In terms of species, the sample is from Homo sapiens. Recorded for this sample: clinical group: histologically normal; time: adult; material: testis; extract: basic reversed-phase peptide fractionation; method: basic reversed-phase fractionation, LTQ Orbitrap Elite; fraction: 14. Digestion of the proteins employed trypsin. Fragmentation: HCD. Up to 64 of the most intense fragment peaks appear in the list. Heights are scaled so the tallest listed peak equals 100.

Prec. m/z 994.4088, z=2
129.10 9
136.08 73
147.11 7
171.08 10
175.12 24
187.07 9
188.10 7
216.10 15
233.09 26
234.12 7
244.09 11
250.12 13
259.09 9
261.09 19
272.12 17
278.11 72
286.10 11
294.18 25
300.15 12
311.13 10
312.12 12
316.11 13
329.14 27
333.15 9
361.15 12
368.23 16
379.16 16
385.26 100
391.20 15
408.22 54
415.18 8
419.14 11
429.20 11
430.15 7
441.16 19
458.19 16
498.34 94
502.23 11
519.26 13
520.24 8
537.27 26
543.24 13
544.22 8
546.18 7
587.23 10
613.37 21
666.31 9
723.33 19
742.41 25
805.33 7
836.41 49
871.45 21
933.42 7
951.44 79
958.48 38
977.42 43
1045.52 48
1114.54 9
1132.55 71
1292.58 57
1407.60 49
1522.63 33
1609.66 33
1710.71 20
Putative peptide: YNTSDDC[Carbamidomethyl]SSSEEDLPLR
How sure: firm
Monoisotopic mass: 1986.8113 Da
Mass error: -4.1 ppm
Matched intensity: 59%
What each peak is:
Imm-Y 136.08
y1 175.12
int NT-CO 188.10
int NT 216.10
a2 250.12
int EE 259.09
b2-NH3 261.09
b2 278.11
b3-H2O 361.15
y3-NH3 368.23
b3 379.16
y3 385.26
int TSDD 419.14
y4 498.34
y5 613.37
y6 742.41
y14²⁺ 805.33
y7 871.45
y8 958.48
y9 1045.52
y10-H2O 1114.54
y10 1132.55
y11 1292.58
y12 1407.60
y13 1522.63
y14 1609.66
y15 1710.71